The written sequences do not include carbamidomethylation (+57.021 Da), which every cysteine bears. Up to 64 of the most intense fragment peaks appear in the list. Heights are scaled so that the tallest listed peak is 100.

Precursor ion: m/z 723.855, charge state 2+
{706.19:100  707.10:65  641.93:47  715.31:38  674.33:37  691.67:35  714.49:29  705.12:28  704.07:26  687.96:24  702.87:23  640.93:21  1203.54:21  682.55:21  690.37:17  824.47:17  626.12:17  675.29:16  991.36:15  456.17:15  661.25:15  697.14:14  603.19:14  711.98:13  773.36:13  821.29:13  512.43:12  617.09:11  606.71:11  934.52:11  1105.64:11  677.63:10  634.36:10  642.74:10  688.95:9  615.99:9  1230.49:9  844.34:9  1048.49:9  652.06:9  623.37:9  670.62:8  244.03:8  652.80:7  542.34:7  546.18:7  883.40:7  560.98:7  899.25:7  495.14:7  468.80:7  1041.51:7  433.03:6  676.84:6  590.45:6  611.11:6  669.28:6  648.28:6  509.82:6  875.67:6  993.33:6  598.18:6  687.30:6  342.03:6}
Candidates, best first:
#1 AAAGAGGGLFAM[+15.9949]PDPK: 99%
Chemical formula: C63H99N17O20S; Theoretical neutral mass: 1445.6973 Da; Explained intensity: 22%; Bond coverage: 7 of 15; Precursor neutral mass: 1445.695 Da
Peak annotations: 674.33 [y6] | 1203.54 [b14] | 626.12 [b9] | 675.29 [y6 M+1] | 991.36 [b12 or y9] | 456.17 [b7 or y4] | 603.19 [y5] | 773.36 [b10] | 821.29 [y7] | 934.52 [y8] | 844.34 [b11] | 1048.49 [y10] | 244.03 [y2] | 652.80 [y14++] | 495.14 [b8-H2O] | 598.18 [a9]

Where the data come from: Protease: trypsin. Fragmentation method: CID. Fragment tolerance: 0.5 m/z.